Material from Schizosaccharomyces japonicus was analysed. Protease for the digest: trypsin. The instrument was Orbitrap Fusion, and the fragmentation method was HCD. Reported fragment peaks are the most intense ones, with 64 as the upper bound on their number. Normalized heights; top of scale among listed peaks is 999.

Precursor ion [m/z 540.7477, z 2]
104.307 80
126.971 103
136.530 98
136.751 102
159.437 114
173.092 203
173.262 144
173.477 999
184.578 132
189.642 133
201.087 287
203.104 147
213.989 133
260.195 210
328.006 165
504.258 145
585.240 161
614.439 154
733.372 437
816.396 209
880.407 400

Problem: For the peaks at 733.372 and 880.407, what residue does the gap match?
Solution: The residue matching the gap of 147.035 is methionine (M) with oxidation, residue mass 147.035.

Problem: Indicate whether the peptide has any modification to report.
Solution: Yes. On the peptide: oxidation on M3.

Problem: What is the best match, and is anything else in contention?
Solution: AEM[Oxidation]TQEDLK, 0.99

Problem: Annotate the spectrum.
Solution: [(173.092, "a2"), (201.087, "b2"), (260.195, "y2"), (733.372, "y6"), (880.407, "y7")]

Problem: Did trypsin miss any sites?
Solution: The peptide contains none.

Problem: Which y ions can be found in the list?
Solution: y2, y6 and y7.

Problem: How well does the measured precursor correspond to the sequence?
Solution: theoretical_mz=540.7475; error=+0.3 ppm.

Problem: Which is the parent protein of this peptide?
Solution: Elongation factor 2 (eft2b, B6JXX7), residues 79 to 87.